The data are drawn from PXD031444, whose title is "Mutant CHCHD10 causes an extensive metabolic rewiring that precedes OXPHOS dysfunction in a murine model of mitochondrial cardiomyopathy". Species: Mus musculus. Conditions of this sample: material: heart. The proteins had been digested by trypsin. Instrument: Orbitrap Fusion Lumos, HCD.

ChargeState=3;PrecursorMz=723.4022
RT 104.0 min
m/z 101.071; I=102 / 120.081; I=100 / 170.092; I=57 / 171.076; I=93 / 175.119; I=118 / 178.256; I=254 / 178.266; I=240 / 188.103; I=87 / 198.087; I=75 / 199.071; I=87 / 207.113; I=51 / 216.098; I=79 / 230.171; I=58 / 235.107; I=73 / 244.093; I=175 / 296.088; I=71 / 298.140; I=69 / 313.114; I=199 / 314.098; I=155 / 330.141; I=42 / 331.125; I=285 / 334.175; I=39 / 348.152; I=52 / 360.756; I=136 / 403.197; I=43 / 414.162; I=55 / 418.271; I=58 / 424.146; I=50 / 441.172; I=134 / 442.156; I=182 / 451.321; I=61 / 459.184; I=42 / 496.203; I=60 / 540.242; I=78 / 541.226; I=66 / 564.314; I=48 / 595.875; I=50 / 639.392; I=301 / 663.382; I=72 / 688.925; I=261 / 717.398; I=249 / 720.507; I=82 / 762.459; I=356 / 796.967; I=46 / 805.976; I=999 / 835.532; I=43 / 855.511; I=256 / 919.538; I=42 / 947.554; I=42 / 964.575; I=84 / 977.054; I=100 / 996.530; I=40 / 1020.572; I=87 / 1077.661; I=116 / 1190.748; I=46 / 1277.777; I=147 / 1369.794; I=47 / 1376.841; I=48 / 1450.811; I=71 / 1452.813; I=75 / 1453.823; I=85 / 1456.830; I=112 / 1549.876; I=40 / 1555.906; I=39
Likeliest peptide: QSDQVSFVSLIEDLK[+304.2071]R
Match probability: 99%
Not ruled out: none close
Modifications: a TMTpro tag on K15; Explained intensity: 76%; Backbone bonds with an ion: 14 of 15; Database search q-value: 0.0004; Protein's organism: Mus musculus; Residues whose order the peaks leave open: L14-K15
Annotated peaks: 805.976 [y11^2+], 762.459 [y10^2+], 639.392 [y8^2+], 331.125 [b3], 688.925 [y9^2+], 855.511 [y12^2+], 717.398 [precursor-18^3+], 313.114 [b3-18], 442.156 [b4-17], 244.093 [int DQ], 314.098 [b3-17], 1277.777 [y8], 360.756 [y3^2+], 441.172 [b4-18], 175.119 [y1], 1077.661 [y6], 101.071 [a1], 977.054 [y14^2+], 120.081 [Imm-F], 188.103 [a2], 1020.572 [y15^2+], 199.071 [b2-17], 964.575 [y5], 720.507 [y3], 216.098 [b2], 540.242 [b5-18], 198.087 [b2-18], 235.107 [int SF], 541.226 [b5-17], 418.271 [y4^2+], 207.113 [int SF-28], 595.875 [y7^2+], 1376.841 [y9], 1190.748 [y7], 796.967 [y11-18^2+], 835.532 [y4], 919.538 [y13^2+], 459.184 [b4], 947.554 [y5-17], 334.175 [int VSF]